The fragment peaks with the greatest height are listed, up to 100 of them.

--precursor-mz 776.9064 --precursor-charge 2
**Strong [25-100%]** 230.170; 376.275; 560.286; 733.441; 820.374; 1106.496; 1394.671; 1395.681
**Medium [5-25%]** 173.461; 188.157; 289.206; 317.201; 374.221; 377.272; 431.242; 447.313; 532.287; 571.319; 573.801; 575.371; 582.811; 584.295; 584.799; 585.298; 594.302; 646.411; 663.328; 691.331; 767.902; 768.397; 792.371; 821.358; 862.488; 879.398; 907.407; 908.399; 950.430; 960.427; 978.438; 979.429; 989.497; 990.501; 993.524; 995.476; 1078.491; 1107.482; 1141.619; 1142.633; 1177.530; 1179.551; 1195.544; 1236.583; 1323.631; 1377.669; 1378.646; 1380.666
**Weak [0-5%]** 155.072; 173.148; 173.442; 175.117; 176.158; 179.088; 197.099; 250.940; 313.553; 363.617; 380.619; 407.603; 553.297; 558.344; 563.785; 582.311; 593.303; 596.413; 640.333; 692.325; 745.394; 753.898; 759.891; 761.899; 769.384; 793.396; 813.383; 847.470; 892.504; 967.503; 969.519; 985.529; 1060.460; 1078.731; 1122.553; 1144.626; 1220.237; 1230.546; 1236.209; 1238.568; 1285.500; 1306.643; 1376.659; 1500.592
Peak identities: 376.275 -> y1+ +K[TMT6plex] | 447.313 -> y2+ +A | 575.371 -> y3+ +Q | 646.411 -> y4+ +A | 733.441 -> y5+ +S | 862.488 -> y6+ +E | 993.524 -> y7+ +M | 1122.553 -> y8+ +E | 317.201 -> b1+ +[TMT6plex]-S | 374.221 -> b2+ +G | 431.242 -> b3+ +G | 560.286 -> b4+ +E | 691.331 -> b5+ +M | 820.374 -> b6+ +E | 907.407 -> b7+ +S | 978.438 -> b8+ +A | 1106.496 -> b9+ +Q | 1177.530 -> b10+ +A | 558.344 -> y3-NH3+ | 960.427 -> b8-H2O+ | 289.206 -> a1+ | 663.328 -> a5+ | 792.371 -> a6+ | 767.902 -> p-H2O++ | 768.397 -> p-NH3++ | 230.170 -> cleaved tag
Rank 1: [TMT6plex]-SGGEMESAQAK[TMT6plex], 99%
Modifications: a TMT 6/10/11-plex tag on the N-terminus and a TMT 6/10/11-plex tag on K11
Chemical formula: C58[13C]8H111N15[15N]2O23S
Calculated monoisotopic mass: 1551.7969 Da
Precursor mass error: +0.9 ppm
Residues whose order the peaks leave open: none

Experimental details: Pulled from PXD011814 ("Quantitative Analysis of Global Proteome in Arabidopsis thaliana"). The sample derives from Arabidopsis thaliana. Sample details: material: seedling. The protease here was trypsin. How were the spectra acquired? On Q Exactive, using HCD.